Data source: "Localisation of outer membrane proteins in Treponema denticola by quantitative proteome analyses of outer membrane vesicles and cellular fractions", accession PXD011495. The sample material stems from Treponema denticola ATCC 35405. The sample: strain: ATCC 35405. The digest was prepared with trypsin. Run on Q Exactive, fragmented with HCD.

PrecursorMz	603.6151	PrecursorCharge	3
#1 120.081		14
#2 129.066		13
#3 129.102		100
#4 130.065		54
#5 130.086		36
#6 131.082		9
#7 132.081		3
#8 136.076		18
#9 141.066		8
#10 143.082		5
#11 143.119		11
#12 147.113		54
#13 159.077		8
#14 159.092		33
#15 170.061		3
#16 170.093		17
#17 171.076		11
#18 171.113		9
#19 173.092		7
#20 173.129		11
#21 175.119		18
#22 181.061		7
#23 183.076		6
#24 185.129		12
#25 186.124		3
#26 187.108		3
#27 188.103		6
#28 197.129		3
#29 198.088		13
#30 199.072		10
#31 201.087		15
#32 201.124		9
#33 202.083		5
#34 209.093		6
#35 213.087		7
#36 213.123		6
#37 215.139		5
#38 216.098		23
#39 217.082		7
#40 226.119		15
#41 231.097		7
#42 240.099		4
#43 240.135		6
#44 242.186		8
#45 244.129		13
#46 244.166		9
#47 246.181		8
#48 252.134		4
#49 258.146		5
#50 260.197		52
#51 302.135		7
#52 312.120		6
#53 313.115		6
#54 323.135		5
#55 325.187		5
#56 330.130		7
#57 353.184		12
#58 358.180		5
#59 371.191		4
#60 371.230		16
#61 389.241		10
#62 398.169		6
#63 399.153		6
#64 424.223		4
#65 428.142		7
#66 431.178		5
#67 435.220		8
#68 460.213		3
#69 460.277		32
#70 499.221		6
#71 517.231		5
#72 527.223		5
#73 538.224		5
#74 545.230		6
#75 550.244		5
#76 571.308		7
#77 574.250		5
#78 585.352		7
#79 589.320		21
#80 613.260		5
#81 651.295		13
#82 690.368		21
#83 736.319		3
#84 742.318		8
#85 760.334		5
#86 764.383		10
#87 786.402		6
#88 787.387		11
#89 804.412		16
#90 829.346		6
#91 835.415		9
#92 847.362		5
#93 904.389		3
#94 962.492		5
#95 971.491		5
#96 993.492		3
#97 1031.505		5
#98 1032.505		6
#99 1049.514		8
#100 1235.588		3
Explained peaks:
147.113 y1 +K
260.197 y2 +L
389.241 y3 +E
460.277 y4 +A
589.320 y5 +E
690.368 y6 +T
804.412 y7 +N
962.492 y9 +GT
1049.514 y10 +S
1235.588 y11 +W
216.098 b3 +GGT
574.250 b6 +DDK
760.334 b7 +W
847.362 b8 +S
904.389 b9 +G
129.102 y1-H2O
130.086 y1-NH3
242.186 y2-H2O
371.230 y3-H2O
571.308 y5-H2O
786.402 y7-H2O
787.387 y7-NH3
1031.505 y10-H2O
198.088 b3-H2O
313.115 b4-H2O
428.142 b5-H2O
742.318 b7-H2O
829.346 b8-H2O
188.103 a3
302.135 internal-TEA
312.120 internal-EAE-H2O
330.130 internal-EAE
431.178 internal-TEAE
159.092 immonium W
1032.505 y10-H2O 13C
What it could be:
#1 GGTDDKWSGTNTEAELK (prob. 99%)
Molecular formula: C75H117N21O31
Backbone bonds with an ion: 12 of 16
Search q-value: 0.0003
Neutral mass: 1807.823 Da
Order not fixed by the main ion series: G1-T3, D4-K6